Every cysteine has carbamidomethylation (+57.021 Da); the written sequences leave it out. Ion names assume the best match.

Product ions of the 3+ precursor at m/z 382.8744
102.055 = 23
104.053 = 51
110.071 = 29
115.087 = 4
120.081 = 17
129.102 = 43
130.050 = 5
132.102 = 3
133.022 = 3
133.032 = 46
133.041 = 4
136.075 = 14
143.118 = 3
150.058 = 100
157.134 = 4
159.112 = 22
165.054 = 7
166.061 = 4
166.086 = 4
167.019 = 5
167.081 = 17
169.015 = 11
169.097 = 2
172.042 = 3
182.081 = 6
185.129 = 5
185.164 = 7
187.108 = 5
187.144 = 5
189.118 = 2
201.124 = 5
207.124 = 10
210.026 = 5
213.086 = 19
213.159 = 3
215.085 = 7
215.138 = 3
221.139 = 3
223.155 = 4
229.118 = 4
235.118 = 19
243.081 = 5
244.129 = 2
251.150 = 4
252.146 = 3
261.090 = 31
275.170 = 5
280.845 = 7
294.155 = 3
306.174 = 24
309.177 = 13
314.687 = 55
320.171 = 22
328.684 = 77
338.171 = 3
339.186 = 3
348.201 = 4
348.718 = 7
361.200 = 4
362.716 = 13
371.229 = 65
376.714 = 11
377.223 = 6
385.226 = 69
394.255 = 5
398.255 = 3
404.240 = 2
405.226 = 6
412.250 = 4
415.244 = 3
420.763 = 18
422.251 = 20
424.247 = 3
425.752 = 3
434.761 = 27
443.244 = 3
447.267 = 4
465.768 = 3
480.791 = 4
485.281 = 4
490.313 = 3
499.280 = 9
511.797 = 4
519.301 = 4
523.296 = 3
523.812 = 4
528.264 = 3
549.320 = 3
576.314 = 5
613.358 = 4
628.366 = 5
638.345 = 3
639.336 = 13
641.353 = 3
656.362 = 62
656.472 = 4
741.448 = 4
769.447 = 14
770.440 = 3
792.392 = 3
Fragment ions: 150.058 [y1 +M], 422.251 [b4], 519.301 [b5 +P], 656.362 [b6 +H], 328.684 [b6++], 769.447 [b7 +I], 385.226 [b7++], 434.761 [b8++ +V], 499.280 [b9++ +E], 261.090 [y2-H2O], 169.097 [b2-NH3], 404.240 [b4-H2O], 405.226 [b4-NH3], 251.150 [b5-H2O++], 639.336 [b6-NH3], 320.171 [b6-NH3++], 376.714 [b7-NH3++], 425.752 [b8-H2O++], 394.255 [a4], 628.366 [a6], 741.448 [a7], 185.164 [internal-IV-CO], 201.124 [internal-VE-CO], 207.124 [internal-HP-CO], 213.159 [internal-IV], 229.118 [internal-VE], 235.118 [internal-HP], 294.155 [internal-GVH], 348.201 [internal-PHI], 576.314 [internal-PHIVE], 102.055 [immonium E], 104.053 [immonium M], 110.071 [immonium H]
Sequence: KGVHPHIVEM
Conf.: confident
PTMs: none
Chemical formula: C51H83N15O13S
Precursor error: -0.2 ppm
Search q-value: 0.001
Protein: Nebulette (NEBL, O76041)
Species: Homo sapiens
Specificity: one end was not made by the enzyme
Stretches of unproven order: K1-H4

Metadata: The sample is from Homo sapiens. The sample: material: prefrontal cortex, sarkosyl-insoluble filament extract; clinical group: FTLD-TDP type C; extract: sarkosyl-insoluble, chymotrypsin digest; fraction: 2. Enzymatic digestion was performed using chymotrypsin. Spectra were recorded on Q Exactive Plus using HCD fragmentation.